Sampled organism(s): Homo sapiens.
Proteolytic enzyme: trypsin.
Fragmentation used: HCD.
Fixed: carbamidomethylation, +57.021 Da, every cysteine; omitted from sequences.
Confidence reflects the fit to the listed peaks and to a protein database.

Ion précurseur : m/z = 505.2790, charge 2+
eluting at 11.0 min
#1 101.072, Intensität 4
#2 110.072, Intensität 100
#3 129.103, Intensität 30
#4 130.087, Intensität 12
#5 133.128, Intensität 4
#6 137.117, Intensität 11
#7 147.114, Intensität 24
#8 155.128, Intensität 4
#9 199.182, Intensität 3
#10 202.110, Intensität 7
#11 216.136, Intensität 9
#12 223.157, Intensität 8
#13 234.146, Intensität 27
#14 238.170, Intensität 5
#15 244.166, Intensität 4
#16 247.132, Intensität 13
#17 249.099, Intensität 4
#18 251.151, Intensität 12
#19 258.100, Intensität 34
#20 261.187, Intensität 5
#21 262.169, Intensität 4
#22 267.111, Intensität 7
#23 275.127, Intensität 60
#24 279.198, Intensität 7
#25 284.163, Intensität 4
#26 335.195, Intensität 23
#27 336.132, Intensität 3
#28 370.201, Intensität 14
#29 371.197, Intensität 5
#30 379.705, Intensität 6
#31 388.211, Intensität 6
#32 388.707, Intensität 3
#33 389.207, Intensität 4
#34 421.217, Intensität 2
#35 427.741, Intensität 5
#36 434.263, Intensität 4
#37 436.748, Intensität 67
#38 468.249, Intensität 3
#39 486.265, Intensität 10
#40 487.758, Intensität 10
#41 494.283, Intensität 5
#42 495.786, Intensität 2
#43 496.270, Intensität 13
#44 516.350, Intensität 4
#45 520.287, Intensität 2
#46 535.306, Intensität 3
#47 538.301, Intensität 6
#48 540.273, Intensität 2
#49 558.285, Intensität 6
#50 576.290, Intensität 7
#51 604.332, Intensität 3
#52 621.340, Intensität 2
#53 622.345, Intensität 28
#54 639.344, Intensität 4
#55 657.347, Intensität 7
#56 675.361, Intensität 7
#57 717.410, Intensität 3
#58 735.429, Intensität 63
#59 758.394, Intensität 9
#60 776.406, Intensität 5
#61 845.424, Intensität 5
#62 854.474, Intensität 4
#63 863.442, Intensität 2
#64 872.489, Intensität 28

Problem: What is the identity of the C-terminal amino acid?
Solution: Lysine [K].

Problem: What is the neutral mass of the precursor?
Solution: That works out to 1008.543 Da: (m/z − 1.00728) × 2.

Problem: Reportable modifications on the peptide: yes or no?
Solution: No modification to report.

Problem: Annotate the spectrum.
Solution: y1 (147.11); y2 (234.15); y3 (335.20); y4 (434.26); y5 (535.31); y6 (622.35); y7 (735.43); y8 (872.49); y8^2+ (436.75); b2 (275.13); b3 (388.21); b5 (576.29); b6 (675.36); b7 (776.41); b7^2+ (388.71); b8 (863.44); y1-H2O (129.10); y1-NH3 (130.09); y2-H2O (216.14); y6-H2O (604.33); y8-H2O (854.47); y8-H2O^2+ (427.74); b3-H2O (370.20); b5-H2O (558.29); b6-H2O (657.35); b7-H2O (758.39); b7-H2O^2+ (379.71); b8-H2O (845.42); a2 (247.13); p-H2O^2+ (496.27); int(HL-CO) (223.16); int(HL) (251.15); int(STVT) (389.21); immonium H (110.07)

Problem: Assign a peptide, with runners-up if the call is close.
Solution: HHLSTVTSK
Posterior probability: 99%

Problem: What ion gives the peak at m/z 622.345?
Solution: m/z 622.345: y6, the last 6 residues (STVTSK), charge 1+.